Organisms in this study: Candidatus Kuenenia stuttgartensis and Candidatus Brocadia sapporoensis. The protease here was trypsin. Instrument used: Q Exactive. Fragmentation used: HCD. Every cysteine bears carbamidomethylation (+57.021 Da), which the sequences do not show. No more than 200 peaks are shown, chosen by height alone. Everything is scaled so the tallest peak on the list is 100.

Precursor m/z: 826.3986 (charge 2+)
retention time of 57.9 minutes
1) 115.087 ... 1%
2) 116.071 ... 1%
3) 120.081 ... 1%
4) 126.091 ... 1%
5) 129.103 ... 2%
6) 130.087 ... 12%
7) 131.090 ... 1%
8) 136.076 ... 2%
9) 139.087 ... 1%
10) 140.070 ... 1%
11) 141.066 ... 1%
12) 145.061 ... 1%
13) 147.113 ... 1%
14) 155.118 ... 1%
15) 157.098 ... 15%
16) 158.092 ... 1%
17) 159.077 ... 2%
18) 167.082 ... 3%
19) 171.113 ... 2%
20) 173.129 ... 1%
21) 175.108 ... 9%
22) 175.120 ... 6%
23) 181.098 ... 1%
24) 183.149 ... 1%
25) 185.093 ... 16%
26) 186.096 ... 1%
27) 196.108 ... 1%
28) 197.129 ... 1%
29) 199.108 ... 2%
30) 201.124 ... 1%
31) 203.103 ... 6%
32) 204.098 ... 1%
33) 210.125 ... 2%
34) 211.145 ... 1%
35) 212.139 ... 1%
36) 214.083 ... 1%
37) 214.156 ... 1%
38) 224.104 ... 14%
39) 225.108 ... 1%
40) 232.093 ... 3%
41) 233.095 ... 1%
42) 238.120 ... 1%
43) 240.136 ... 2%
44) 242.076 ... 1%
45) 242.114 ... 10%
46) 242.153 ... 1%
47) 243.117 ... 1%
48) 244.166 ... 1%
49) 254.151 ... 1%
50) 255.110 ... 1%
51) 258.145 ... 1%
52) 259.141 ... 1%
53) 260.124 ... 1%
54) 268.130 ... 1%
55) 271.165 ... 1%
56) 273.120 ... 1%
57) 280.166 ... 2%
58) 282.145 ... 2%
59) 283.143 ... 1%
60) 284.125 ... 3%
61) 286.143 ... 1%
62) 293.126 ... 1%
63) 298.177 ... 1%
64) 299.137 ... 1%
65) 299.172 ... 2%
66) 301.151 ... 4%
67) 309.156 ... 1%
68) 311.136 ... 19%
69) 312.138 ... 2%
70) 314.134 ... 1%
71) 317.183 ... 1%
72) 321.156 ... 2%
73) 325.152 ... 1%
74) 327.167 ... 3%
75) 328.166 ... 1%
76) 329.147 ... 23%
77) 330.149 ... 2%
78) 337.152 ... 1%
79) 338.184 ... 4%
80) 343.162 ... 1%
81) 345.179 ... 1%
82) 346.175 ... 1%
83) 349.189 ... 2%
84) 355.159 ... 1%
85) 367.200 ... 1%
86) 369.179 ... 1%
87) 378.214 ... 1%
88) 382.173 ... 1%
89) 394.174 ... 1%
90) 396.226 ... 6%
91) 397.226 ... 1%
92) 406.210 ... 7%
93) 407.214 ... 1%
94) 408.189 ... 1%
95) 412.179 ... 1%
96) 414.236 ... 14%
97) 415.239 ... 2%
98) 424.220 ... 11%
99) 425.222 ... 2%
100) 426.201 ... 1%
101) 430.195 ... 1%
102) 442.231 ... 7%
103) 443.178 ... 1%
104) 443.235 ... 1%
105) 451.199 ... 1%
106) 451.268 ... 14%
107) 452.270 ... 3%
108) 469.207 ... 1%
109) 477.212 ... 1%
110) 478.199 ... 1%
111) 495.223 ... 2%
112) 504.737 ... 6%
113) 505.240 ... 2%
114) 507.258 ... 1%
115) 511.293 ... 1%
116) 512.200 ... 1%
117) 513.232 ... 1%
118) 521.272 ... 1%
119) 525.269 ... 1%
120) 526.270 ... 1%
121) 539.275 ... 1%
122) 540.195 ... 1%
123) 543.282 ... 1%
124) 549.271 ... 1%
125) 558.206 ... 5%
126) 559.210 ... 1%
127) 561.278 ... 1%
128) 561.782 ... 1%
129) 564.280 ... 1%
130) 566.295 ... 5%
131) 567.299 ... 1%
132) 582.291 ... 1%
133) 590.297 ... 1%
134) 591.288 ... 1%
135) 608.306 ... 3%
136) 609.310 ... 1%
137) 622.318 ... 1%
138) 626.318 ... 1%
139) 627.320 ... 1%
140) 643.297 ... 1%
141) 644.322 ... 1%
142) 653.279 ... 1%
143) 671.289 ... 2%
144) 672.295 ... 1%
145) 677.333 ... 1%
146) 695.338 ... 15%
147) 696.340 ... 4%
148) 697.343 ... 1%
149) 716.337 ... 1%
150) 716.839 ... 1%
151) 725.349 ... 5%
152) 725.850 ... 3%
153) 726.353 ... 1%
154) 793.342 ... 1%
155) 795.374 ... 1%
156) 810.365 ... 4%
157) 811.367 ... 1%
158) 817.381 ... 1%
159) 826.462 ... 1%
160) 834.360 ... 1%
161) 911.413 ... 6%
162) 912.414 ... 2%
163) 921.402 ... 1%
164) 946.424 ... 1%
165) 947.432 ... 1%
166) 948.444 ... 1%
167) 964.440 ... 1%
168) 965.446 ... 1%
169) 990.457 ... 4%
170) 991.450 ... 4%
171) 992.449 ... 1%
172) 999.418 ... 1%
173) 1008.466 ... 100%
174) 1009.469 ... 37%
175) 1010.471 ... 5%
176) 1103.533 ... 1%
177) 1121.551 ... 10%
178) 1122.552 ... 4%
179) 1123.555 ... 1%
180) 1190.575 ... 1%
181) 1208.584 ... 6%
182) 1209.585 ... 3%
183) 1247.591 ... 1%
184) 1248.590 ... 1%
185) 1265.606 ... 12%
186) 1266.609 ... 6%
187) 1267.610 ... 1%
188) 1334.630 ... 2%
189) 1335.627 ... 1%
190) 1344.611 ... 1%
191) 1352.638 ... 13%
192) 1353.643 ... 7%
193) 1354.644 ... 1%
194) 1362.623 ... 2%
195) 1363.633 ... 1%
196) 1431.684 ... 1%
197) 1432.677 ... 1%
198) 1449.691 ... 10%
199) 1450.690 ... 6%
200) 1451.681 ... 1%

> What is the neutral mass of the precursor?
The calculation (m/z − 1.00728) × 2 returns 1650.783 Da.

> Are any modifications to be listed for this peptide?
Modifications to report: none.

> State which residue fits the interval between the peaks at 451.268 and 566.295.
Subtraction gives 115.027, which matches the residue mass of aspartate (D) (115.027).

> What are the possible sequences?
TTPSGSLPTDEDIYR [firm]

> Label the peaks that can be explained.
175.120 [y1]; 338.184 [y2]; 451.268 [y3]; 566.295 [y4]; 695.338 [y5]; 810.365 [y6]; 911.413 [y7]; 1008.466 [y8]; 504.737 [y8++]; 1121.551 [y9]; 561.278 [y9++]; 1208.584 [y10]; 1265.606 [y11]; 1352.638 [y12]; 1449.691 [y13]; 725.349 [y13++]; 203.103 [b2]; 644.322 [b7]; 158.092 [y1-NH3]; 321.156 [y2-NH3]; 549.271 [y4-NH3]; 677.333 [y5-H2O]; 793.342 [y6-NH3]; 990.457 [y8-H2O]; 1103.533 [y9-H2O]; 1190.575 [y10-H2O]; 1247.591 [y11-H2O]; 1334.630 [y12-H2O]; 1431.684 [y13-H2O]; 716.337 [y13-H2O++]; 185.093 [b2-H2O]; 282.145 [b3-H2O]; 369.179 [b4-H2O]; 426.201 [b5-H2O]; 513.232 [b6-H2O]; 626.318 [b7-H2O]; 175.108 [a2]; 145.061 [int SG]; 171.113 [int TP-CO]; 173.129 [int SL-CO]; 181.098 [int TP-H2O]; 183.149 [int LP-CO]; 199.108 [int TP]; 201.124 [int SL]; 211.145 [int LP]; 214.083 [int SGS-H2O]; 224.104 [int PSG-H2O]; 232.093 [int SGS]; 240.136 [int GSL-H2O]; 242.114 [int PSG]; 258.145 [int GSL]; 268.130 [int TPS-H2O]; 280.166 [int SLP-H2O]; 286.143 [int TPS]; 298.177 [int SLP]; 314.134 [int PTD]; 329.147 [int PSGS]; 343.162 [int TPSG]; 345.179 [int SGSL]; 442.231 [int PSGSL]; 443.178 [int PTDE]; 558.206 [int PTDED]; 671.289 [int PTDEDI]; 136.076 [imm Y]; 186.096 [b2-H2O isotope]; 225.108 [int PSG-H2O isotope]; 233.095 [int SGS isotope]; 243.117 [int PSG isotope]; 330.149 [int PSGS isotope]; 443.235 [int PSGSL isotope]; 452.270 [y3 isotope]; 505.240 [y8++ isotope]; 559.210 [int PTDED isotope]; 561.782 [y9++ isotope]; 567.299 [y4 isotope]; 627.320 [b7-H2O isotope]; 672.295 [int PTDEDI isotope]; 696.340 [y5 isotope]; 697.343 [y5 2nd isotope]; 716.839 [y13-H2O++ isotope]; 725.850 [y13++ isotope]; 726.353 [y13++ 2nd isotope]; 811.367 [y6 isotope]; 912.414 [y7 isotope]; 1009.469 [y8 isotope]; 1010.471 [y8 2nd isotope]; 1122.552 [y9 isotope]; 1123.555 [y9 2nd isotope]; 1209.585 [y10 isotope]; 1248.590 [y11-H2O isotope]; 1266.609 [y11 isotope]; 1267.610 [y11 2nd isotope]; 1335.627 [y12-H2O isotope]; 1353.643 [y12 isotope]; 1354.644 [y12 2nd isotope]; 1432.677 [y13-H2O isotope]; 1450.690 [y13 isotope]; 1451.681 [y13 2nd isotope]

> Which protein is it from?
C-type diheme-containing protein (KsCSTR_49500, Q1PVE1, Kuenenia stuttgartiensis), residues 87 to 101 (other genes whose proteins hold it: 1).

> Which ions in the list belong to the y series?
y1, y2, y3, y4, y5, y6, y7, y8, y9, y10, y11, y12 and y13.